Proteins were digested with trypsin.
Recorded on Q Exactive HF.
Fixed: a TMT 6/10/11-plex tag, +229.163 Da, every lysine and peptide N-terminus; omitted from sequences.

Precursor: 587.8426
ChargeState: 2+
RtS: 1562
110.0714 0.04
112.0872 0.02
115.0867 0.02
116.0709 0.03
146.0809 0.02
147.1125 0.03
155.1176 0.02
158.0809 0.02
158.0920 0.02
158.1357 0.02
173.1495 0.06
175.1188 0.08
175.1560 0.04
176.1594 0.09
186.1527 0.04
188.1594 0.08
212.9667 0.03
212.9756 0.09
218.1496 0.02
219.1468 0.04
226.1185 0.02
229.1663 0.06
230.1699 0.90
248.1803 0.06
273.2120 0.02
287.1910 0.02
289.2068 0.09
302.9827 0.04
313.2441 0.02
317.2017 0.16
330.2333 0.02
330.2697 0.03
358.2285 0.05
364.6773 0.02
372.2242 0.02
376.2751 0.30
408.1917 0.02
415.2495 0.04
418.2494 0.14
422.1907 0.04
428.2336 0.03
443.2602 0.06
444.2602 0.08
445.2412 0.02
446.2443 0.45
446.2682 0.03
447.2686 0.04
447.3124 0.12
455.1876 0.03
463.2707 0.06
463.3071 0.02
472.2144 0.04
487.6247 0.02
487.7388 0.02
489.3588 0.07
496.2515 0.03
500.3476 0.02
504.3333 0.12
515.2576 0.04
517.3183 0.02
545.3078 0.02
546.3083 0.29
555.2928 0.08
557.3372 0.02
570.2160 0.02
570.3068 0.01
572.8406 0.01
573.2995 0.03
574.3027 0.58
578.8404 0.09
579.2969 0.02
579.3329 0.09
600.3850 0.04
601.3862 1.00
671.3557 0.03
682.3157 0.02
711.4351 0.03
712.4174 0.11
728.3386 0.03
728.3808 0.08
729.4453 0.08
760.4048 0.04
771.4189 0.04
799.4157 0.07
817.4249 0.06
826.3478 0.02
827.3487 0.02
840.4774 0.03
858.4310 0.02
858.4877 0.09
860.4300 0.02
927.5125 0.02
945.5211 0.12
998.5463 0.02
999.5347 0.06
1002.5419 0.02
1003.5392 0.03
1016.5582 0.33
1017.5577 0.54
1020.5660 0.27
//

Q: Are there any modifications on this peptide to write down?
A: No.

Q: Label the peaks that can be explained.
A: 376.2751 = y1 +K, 447.3124 = y2 +A, 504.3333 = y3 +G, 601.3862 = y4 +P, 729.4453 = y5 +Q, 858.4877 = y6 +E, 317.2017 = b1 +S, 446.2443 = b2 +E, 574.3027 = b3 +Q, 671.3557 = b4 +P, 728.3808 = b5 +G, 799.4157 = b6 +A, 712.4174 = y5-NH3, 840.4774 = y6-H2O, 428.2336 = b2-H2O, 289.2068 = a1, 418.2494 = a2, 546.3083 = a3, 771.4189 = a6, 578.8404 = prec-H2O(2+), 579.3329 = prec-NH3(2+), 226.1185 = QP internal, 230.1699 = intact tag

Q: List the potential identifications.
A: SEQPGAK
Probability: 99%
Could also be: none close

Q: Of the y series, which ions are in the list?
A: y1, y2, y3, y4, y5 and y6.

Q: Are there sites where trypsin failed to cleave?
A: Zero missed sites.